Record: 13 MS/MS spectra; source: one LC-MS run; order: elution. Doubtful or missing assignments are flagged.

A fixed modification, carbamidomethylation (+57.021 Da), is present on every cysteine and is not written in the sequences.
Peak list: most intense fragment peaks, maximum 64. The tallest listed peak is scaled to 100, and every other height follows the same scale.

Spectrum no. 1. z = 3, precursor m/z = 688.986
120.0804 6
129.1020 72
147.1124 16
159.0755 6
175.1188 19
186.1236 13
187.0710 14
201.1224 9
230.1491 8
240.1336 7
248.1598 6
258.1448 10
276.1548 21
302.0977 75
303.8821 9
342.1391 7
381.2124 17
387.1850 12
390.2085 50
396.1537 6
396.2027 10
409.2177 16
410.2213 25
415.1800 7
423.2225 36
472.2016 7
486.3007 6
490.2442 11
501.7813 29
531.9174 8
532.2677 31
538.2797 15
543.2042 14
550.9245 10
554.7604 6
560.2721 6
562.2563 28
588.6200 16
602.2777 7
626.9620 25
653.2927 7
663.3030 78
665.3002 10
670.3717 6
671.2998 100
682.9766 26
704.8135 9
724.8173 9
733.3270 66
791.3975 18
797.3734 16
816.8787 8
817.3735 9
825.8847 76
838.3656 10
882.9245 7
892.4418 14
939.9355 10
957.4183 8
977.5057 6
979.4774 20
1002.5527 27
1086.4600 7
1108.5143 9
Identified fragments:
mz,ion
175.1188,y1
390.2085,y4
562.2563,y6
663.3030,y7
791.3975,y8
396.2027,y8(2+)
892.4418,y9
979.4774,y10
490.2442,y10(2+)
1108.5143,y11
554.7604,y11(2+)
704.8135,y14(2+)
733.3270,y15(2+)
797.3734,y16(2+)
825.8847,y17(2+)
588.6200,y18(3+)
939.9355,y19(2+)
626.9620,y19(3+)
665.3002,y20(3+)
187.0710,b2
302.0977,b3
415.1800,b4
472.2016,b5
957.4183,b10
1086.4600,b11
838.3656,b17(2+)
724.8173,y15-NH3(2+)
816.8787,y17-H2O(2+)
817.3735,y17-NH3(2+)
159.0755,a2
387.1850,a4
682.9766,p-H2O(3+)
186.1236,int. GK
230.1491,int. TK
Best match: ADDLGKGGNEESTKTGN[+0.9840]AGSR
Confidence: 99%
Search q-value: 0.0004; Species: Homo sapiens; Neutral mass: 2063.936 Da

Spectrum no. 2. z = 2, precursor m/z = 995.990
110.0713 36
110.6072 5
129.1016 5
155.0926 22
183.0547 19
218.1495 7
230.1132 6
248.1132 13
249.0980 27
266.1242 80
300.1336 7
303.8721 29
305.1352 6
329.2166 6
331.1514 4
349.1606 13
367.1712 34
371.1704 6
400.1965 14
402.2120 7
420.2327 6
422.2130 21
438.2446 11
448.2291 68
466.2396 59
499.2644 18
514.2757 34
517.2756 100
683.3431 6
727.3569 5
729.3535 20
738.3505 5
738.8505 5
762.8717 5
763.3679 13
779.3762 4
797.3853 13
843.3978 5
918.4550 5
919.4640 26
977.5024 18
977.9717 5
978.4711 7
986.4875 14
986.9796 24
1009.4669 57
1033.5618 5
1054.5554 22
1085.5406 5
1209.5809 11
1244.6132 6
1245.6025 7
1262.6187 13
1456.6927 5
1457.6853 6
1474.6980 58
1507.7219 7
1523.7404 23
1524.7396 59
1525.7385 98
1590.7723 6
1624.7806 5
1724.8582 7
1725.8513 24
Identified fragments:
mz,ion
218.1495,y2
517.2756,y4
729.3535,y6
843.3978,y7
1085.5406,y10
1525.7385,y14
763.3679,y14(2+)
1725.8513,y16
266.1242,b2
367.1712,b3
466.2396,b4
1262.6187,b12
1474.6980,b14
129.1016,y1-H2O
402.2120,y3-H2O
499.2644,y4-H2O
1507.7219,y14-H2O
918.4550,y17-H2O(2+)
248.1132,b2-H2O
249.0980,b2-NH3
349.1606,b3-H2O
448.2291,b4-H2O
1244.6132,b12-H2O
1245.6025,b12-NH3
1456.6927,b14-H2O
1457.6853,b14-NH3
438.2446,a4
986.9796,p-H2O(2+)
230.1132,int. QT
300.1336,int. PW[+15.9949]
371.1704,int. PW[+15.9949]A
110.0713,imm. H
Best match: HQTVPQNTGGKNPDPW[+15.9949]AK
Confidence: 35%
Runners-up: something else, probability 65%
Neutral mass: 1989.965 Da

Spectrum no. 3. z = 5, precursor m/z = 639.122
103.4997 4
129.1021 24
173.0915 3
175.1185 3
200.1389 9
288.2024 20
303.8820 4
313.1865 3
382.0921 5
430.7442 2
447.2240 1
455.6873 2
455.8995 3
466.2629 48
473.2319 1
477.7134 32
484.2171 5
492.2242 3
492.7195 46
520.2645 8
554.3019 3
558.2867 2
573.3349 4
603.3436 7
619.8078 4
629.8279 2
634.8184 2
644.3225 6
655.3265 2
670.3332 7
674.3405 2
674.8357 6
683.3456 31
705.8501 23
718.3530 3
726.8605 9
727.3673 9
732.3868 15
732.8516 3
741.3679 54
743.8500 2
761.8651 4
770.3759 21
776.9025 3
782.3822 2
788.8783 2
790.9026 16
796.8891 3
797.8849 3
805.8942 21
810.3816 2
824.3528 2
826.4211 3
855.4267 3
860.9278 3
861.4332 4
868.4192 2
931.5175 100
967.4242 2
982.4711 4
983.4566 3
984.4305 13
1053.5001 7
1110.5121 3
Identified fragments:
mz,ion
554.3019,y5
683.3456,y6
868.4192,y8
982.4711,y9
1053.5001,y10
634.8184,y12(2+)
455.8995,y13(3+)
726.8605,y14(2+)
770.3759,y15(2+)
805.8942,y16(2+)
855.4267,y17(2+)
173.0915,b2
558.2867,b6
670.3332,b14(2+)
447.2240,b14(3+)
705.8501,b15(2+)
741.3679,b16(2+)
790.9026,b17(2+)
826.4211,b18(2+)
129.1021,y1-H2O
674.3405,y13-H2O(2+)
674.8357,y13-NH3(2+)
718.3530,y14-NH3(2+)
761.8651,y15-NH3(2+)
796.8891,y16-H2O(2+)
520.2645,b11-NH3(2+)
732.8516,b16-NH3(2+)
782.3822,b17-NH3(2+)
860.9278,b19-H2O(2+)
313.1865,int. PSK
727.3673,y14(2+) M+1
861.4332,b19-H2O(2+) M+1
Best match: TAAKGEAAAERPGEAAVASSPSKANGQENGHVK selected as M+1
Confidence: 90%
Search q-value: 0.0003; Species: Homo sapiens; Neutral mass: 3190.574 Da (M+1 peak)

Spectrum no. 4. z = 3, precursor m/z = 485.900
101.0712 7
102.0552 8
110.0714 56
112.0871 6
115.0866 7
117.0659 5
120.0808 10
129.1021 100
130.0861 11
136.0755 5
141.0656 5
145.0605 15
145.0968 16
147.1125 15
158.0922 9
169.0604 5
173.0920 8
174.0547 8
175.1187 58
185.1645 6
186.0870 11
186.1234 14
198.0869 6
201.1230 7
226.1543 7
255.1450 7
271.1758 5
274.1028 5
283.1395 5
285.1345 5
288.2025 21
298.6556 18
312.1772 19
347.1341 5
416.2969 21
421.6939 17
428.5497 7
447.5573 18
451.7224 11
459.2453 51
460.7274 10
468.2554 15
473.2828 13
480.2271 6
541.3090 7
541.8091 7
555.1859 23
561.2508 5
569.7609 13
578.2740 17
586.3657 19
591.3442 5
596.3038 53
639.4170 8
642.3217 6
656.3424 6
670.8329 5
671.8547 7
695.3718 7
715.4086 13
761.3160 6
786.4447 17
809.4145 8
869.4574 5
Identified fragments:
mz,ion
175.1187,y1
312.1772,y2
459.2453,y3
596.3038,y4
298.6556,y4(2+)
695.3718,y5
809.4145,y6
578.2740,y8(2+)
642.3217,y9(2+)
428.5497,y9(3+)
670.8329,y10(2+)
447.5573,y10(3+)
761.3160,b6
158.0922,y1-NH3
460.7274,y7-NH3(2+)
569.7609,y8-NH3(2+)
283.1395,b3-H2O
421.6939,b7-H2O(2+)
145.0605,a2
480.2271,p-NH3(3+)
186.1234,int. GK
285.1345,int. HF
347.1341,int. W[+31.9898]Q
101.0712,imm. Q
110.0714,imm. H
112.0871,imm. R-NH3
120.0808,imm. F
Best match: DGKW[+31.9898]QNVHFHR
Confidence: 90%
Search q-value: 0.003; Species: Homo sapiens; Neutral mass: 1454.678 Da

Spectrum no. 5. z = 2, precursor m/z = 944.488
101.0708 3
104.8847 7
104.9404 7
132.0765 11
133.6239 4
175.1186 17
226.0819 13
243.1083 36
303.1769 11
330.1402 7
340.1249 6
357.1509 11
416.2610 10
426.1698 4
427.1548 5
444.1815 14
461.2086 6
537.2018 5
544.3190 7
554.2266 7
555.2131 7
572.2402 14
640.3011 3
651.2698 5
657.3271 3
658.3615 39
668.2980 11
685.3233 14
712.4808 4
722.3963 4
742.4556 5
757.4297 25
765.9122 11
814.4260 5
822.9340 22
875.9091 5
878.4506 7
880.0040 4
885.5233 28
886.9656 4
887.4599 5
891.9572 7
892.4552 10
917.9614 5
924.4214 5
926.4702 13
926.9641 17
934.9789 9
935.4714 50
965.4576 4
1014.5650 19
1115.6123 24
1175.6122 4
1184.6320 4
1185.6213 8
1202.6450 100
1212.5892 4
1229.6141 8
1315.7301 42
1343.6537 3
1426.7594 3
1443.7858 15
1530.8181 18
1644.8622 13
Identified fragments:
mz,ion
175.1186,y1
303.1769,y2
416.2610,y3
544.3190,y4
658.3615,y5
757.4297,y6
885.5233,y7
1014.5650,y8
1115.6123,y9
1202.6450,y10
1315.7301,y11
1443.7858,y12
722.3963,y12(2+)
1530.8181,y13
765.9122,y13(2+)
1644.8622,y14
822.9340,y14(2+)
886.9656,y15(2+)
243.1083,b2
357.1509,b3
444.1815,b4
572.2402,b5
685.3233,b6
1229.6141,b11
1343.6537,b12
1184.6320,y10-H2O
1185.6213,y10-NH3
1426.7594,y12-NH3
814.4260,y14-NH3(2+)
878.4506,y15-NH3(2+)
226.0819,b2-NH3
340.1249,b3-NH3
426.1698,b4-H2O
427.1548,b4-NH3
554.2266,b5-H2O
555.2131,b5-NH3
668.2980,b6-NH3
1212.5892,b11-NH3
657.3271,a6
934.9789,p-H2O(2+)
935.4714,p-NH3(2+)
330.1402,int. QNS
101.0708,imm. Q
887.4599,y15(2+) M+1
Best match: NQNSQISTEKVNQLQR selected as M+1
Confidence: 99%
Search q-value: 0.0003; Species: Homo sapiens; Neutral mass: 1886.961 Da (M+1 peak)

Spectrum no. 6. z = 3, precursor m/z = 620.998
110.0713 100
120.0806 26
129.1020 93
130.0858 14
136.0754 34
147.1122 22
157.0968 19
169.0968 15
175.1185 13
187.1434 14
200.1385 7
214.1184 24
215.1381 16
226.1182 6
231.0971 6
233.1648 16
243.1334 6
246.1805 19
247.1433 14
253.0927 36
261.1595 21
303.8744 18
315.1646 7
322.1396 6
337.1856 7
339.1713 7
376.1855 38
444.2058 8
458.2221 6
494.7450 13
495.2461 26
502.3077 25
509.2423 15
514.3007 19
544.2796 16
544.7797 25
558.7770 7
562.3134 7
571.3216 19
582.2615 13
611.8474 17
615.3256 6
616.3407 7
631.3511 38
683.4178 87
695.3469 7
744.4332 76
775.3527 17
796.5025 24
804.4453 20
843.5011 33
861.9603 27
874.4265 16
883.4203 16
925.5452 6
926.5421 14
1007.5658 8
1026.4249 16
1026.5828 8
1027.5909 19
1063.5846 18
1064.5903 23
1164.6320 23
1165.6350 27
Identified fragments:
mz,ion
147.1122,y1
502.3077,y4
631.3511,y5
744.4332,y6
843.5011,y7
1063.5846,y9
1164.6320,y10
253.0927,b2
582.2615,b6
695.3469,b7
129.1020,y1-H2O
130.0858,y1-NH3
339.1713,b7-H2O(2+)
322.1396,int. TGY
110.0713,imm. H
136.0754,imm. Y
1064.5903,y9 M+1
1165.6350,y10 M+1
Best match: HDGGSKITGYVIEAQRK selected as M+2
Confidence: 99%
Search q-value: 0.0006; Species: Homo sapiens; Neutral mass: 1859.972 Da (M+2 peak)

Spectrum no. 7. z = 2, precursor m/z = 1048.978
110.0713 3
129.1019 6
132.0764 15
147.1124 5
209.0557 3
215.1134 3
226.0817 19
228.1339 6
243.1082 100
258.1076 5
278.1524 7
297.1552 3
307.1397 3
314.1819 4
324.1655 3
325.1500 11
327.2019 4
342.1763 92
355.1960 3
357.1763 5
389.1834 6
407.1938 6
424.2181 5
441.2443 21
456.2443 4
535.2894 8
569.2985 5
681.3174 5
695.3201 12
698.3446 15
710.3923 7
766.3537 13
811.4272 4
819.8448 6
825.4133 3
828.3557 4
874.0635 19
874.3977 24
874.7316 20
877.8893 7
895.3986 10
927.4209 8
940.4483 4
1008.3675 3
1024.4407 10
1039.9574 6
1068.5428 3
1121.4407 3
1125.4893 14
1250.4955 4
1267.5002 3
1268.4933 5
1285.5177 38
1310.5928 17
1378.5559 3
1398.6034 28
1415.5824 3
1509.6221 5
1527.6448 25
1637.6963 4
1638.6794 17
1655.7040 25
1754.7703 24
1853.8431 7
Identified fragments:
mz,ion
147.1124,y1
278.1524,y2
407.1938,y3
535.2894,y4
695.3201,y5
766.3537,y6
895.3986,y7
1024.4407,y8
1125.4893,y9
1285.5177,y10
1398.6034,y11
1527.6448,y12
1655.7040,y13
828.3557,y13(2+)
1754.7703,y14
877.8893,y14(2+)
1853.8431,y15
927.4209,y15(2+)
243.1082,b2
342.1763,b3
441.2443,b4
569.2985,b5
698.3446,b6
811.4272,b7
129.1019,y1-H2O
389.1834,y3-H2O
1267.5002,y10-H2O
1268.4933,y10-NH3
1509.6221,y12-H2O
1637.6963,y13-H2O
1638.6794,y13-NH3
819.8448,y13-NH3(2+)
226.0817,b2-NH3
324.1655,b3-H2O
325.1500,b3-NH3
424.2181,b4-NH3
681.3174,b6-NH3
215.1134,a2
314.1819,a3
1039.9574,p-NH3(2+)
228.1339,int. QV
258.1076,int. QE
327.2019,int. QVV
357.1763,int. VQE
456.2443,int. VVQE
Best match: NQVVQEICTEEACKEMK selected as M+1
Confidence: 99%
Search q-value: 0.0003; Species: Homo sapiens; Neutral mass: 2095.941 Da (M+1 peak)

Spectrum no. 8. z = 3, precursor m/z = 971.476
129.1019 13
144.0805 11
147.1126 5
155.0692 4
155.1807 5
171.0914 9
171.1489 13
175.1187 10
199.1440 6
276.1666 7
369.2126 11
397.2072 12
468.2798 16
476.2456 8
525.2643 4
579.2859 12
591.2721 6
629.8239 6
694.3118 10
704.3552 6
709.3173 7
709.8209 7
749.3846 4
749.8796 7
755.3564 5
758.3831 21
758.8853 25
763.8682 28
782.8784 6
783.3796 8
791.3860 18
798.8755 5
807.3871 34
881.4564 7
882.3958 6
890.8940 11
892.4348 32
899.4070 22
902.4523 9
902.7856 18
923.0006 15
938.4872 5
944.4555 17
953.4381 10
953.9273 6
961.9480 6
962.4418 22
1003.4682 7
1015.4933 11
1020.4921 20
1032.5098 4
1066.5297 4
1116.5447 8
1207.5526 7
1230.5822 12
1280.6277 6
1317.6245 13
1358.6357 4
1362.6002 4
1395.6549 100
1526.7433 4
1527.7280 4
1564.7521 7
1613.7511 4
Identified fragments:
mz,ion
175.1187,y1
892.4348,y7
694.3118,y11(2+)
944.4555,y16(2+)
1116.5447,y20(2+)
Best match: QVHPDTGISSKAMGIM[+15.9949]NSFVNDIFER selected as M+3
Confidence: 30%
Runners-up: QVHPDTGISSKAM[+15.9949]GIMNSFVNDIFER selected as M+3, probability 20%; something else, probability 50%
The doubt is over which residue is modified.
Neutral mass: 2911.406 Da (M+3 peak)

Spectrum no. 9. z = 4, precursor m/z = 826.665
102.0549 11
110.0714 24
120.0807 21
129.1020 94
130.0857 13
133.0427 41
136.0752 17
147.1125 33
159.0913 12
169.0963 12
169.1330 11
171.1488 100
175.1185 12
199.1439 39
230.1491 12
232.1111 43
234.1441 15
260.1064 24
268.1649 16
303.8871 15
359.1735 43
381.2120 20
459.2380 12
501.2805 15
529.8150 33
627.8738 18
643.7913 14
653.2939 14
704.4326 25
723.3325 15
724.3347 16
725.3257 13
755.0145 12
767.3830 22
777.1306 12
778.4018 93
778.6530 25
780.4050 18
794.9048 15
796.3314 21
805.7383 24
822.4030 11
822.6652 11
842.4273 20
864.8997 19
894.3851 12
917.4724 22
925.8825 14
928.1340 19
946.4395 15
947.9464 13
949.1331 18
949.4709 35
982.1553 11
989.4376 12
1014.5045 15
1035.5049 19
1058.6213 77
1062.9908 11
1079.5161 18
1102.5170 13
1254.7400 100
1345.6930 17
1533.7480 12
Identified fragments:
mz,ion
147.1125,y1
234.1441,y2
381.2120,y3
704.4326,y6
1058.6213,y9
529.8150,y9(2+)
1254.7400,y11
627.8738,y11(2+)
949.1331,y24(3+)
982.1553,y25(3+)
1035.5049,y26(3+)
199.1439,b2
359.1735,b3
129.1020,y1-H2O
130.0857,y1-NH3
171.1488,a2
232.1111,int. VC-CO
260.1064,int. VC
102.0549,imm. E
110.0714,imm. H
120.0807,imm. F
133.0427,imm. C(cam)
136.0752,imm. Y
949.4709,y24(3+) M+1
Best match: VVCVGM[+15.9949]NYVDHCKEQNVPVPKEPIIFSK selected as M+1
Confidence: 85%
Runners-up: something else, probability 15%
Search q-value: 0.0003; Neutral mass: 3302.631 Da (M+1 peak)

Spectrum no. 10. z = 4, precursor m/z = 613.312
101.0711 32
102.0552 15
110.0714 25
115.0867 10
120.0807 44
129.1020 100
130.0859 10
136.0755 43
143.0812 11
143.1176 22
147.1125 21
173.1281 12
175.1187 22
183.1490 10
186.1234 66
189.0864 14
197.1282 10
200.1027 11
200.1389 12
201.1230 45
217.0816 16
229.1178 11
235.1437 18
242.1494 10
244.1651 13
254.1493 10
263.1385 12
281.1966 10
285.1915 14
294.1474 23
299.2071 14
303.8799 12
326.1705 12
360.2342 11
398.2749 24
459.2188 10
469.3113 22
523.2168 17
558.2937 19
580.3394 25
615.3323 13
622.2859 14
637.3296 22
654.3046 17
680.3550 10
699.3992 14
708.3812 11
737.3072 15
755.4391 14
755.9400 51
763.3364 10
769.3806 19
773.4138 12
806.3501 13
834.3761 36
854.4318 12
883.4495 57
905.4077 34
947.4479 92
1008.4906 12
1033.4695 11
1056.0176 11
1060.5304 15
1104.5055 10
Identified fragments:
mz,ion
147.1125,y1
294.1474,y2
523.2168,y4
622.2859,y5
737.3072,y6
947.4479,y8
1060.5304,y9
708.3812,y13(2+)
263.1385,b2
763.3364,b6
834.3761,b7
905.4077,b8
1033.4695,b9
1104.5055,b10
129.1020,y1-H2O
130.0859,y1-NH3
459.2188,y4-CH4SO
883.4495,y8-CH4SO
235.1437,a2
285.1915,int. VGK
299.2071,int. GKI
326.1705,int. PLD
398.2749,int. VGKI
654.3046,int. PLDVND
101.0711,imm. Q
110.0714,imm. H
120.0807,imm. F
136.0755,imm. Y
Best match: VYFHTDAAQAVGKIPLDVNDM[+15.9949]K selected as M+2
Confidence: 99%
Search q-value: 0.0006; Species: Homo sapiens; Neutral mass: 2449.219 Da (M+2 peak)

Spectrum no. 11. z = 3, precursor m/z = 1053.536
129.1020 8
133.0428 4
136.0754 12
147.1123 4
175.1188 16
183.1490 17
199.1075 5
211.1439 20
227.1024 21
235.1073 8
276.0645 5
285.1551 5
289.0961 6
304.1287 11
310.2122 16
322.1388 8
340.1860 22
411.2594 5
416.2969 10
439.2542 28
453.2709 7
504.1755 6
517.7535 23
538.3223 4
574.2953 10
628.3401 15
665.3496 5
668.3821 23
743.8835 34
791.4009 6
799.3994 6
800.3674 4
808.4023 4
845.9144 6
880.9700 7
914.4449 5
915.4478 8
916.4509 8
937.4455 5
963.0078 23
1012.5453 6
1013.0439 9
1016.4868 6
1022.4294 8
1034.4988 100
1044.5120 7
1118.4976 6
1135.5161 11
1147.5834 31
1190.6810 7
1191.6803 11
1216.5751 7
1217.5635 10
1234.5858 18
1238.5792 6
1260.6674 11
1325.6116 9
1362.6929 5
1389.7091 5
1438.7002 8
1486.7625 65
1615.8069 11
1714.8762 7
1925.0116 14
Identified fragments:
mz,ion
175.1188,y1
416.2969,y3
668.3821,y5
937.4455,y8
1034.4988,y9
517.7535,y9(2+)
1147.5834,y10
574.2953,y10(2+)
1260.6674,y11
1389.7091,y12
1486.7625,y13
743.8835,y13(2+)
1615.8069,y14
808.4023,y14(2+)
1714.8762,y15
1925.0116,y17
963.0078,y17(2+)
1012.5453,y18(2+)
1362.6929,y24(2+)
235.1073,b2
322.1388,b3
1022.4294,b9
1135.5161,b10
1234.5858,b11
1016.4868,y9-H2O
799.3994,y14-H2O(2+)
304.1287,b3-H2O
1118.4976,b10-NH3
1216.5751,b11-H2O
1217.5635,b11-NH3
183.1490,int. PI-CO
199.1075,int. EP-CO
211.1439,int. PI
227.1024,int. EP
285.1551,int. NGI
289.0961,int. CQ
310.2122,int. IVP
340.1860,int. PEI
439.2542,int. PIVE
453.2709,int. PEIL
665.3496,int. PIVEPE
133.0428,imm. C(cam)
136.0754,imm. Y
1013.0439,y18(2+) M+1
Best match: YASICQQNGIVPIVEPEILPD[-18.0106]GDHDLKR
Confidence: 45%
Runners-up: YASICQQNGIVPIVEPEILPDGD[-18.0106]HDLKR, probability 45%; something else, probability 10%
The doubt is over which residue is modified.
Neutral mass: 3157.586 Da

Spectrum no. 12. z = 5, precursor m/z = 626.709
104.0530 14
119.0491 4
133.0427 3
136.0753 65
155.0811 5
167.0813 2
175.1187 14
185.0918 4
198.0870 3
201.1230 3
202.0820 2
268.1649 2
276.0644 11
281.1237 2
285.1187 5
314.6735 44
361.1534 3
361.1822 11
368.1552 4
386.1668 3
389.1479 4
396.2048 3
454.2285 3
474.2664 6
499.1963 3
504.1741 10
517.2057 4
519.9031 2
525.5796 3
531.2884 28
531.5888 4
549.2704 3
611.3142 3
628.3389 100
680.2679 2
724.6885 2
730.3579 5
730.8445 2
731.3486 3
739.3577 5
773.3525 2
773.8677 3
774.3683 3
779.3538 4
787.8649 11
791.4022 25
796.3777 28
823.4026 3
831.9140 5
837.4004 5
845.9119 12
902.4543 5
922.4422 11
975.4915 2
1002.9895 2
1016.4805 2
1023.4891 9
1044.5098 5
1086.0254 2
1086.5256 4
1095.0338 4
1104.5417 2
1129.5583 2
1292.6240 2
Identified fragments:
mz,ion
175.1187,y1
361.1822,y3
474.2664,y4
531.2884,y5
628.3389,y6
314.6735,y6(2+)
791.4022,y7
396.2048,y7(2+)
922.4422,y8
1023.4891,y9
276.0644,b2
389.1479,b3
504.1741,b4
773.3525,b6
1016.4805,b8
1129.5583,b9
1292.6240,b10
739.3577,b12(2+)
796.3777,b13(2+)
845.9119,b14(2+)
902.4543,b15(2+)
1002.9895,b18(2+)
611.3142,y6-NH3
774.3683,y7-NH3
730.3579,b12-H2O(2+)
730.8445,b12-NH3(2+)
787.8649,b13-NH3(2+)
837.4004,b14-NH3(2+)
1044.5098,b19-H2O(2+)
1095.0338,b20-H2O(2+)
133.0427,a1
361.1534,a3
155.0811,int. PG
201.1230,int. LS
202.0820,int. SGG
268.1649,int. PGI
454.2285,int. PGIAD
104.0530,imm. M
136.0753,imm. Y
731.3486,b12-NH3(2+) M+1
Best match: CDIDIRKDLYANNVLSGGTTMYPGIADR selected as M+1
Confidence: 99%
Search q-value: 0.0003; Neutral mass: 3128.509 Da (M+1 peak)

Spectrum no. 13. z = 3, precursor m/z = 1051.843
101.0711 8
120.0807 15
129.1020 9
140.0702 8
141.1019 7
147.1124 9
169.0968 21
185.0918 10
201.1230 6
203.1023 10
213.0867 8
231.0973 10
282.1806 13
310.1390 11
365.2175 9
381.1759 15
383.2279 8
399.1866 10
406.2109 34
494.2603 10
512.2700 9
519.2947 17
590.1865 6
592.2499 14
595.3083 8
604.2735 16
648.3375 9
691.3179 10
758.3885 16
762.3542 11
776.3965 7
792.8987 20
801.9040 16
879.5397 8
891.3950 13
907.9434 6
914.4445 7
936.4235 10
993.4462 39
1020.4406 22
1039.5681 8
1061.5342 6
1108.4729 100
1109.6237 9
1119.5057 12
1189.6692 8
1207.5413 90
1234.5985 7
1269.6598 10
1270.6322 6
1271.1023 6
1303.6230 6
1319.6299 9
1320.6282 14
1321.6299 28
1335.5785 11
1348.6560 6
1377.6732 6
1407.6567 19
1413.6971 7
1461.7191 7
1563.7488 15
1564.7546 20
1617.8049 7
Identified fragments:
mz,ion
147.1124,y1
406.2109,y3
519.2947,y4
648.3375,y5
776.3965,y6
936.4235,y7
993.4462,y8
1108.4729,y9
1207.5413,y10
604.2735,y10(2+)
1320.6282,y11
1407.6567,y12
1377.6732,y24(2+)
1461.7191,y26(2+)
231.0973,b2
399.1866,b4
512.2700,b5
1109.6237,b10
1269.6598,b11
1617.8049,b15
129.1020,y1-H2O
758.3885,y6-H2O
213.0867,b2-H2O
310.1390,b3-H2O
381.1759,b4-H2O
494.2603,b5-H2O
595.3083,b6-H2O
907.9434,b17-H2O(2+)
203.1023,a2
141.1019,int. PA-CO
169.0968,int. PA
201.1230,int. SI
282.1806,int. PAL
383.2279,int. TPAL
101.0711,imm. Q
120.0807,imm. F
1321.6299,y11 M+1
Best match: ETPALTINRLCGSGFQSIVN[+0.9840]GCQEICVK selected as M+1
Confidence: 90%
Species: Homo sapiens; Neutral mass: 3152.507 Da (M+1 peak)

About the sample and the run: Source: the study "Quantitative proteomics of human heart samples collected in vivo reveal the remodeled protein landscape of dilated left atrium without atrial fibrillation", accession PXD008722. The sample derives from Homo sapiens. Sample conditions: material: right atrium biopsy; clinical group: mitral valve regurgitation; fraction: 3. Protein cleavage by trypsin. Acquired on Q Exactive with HCD.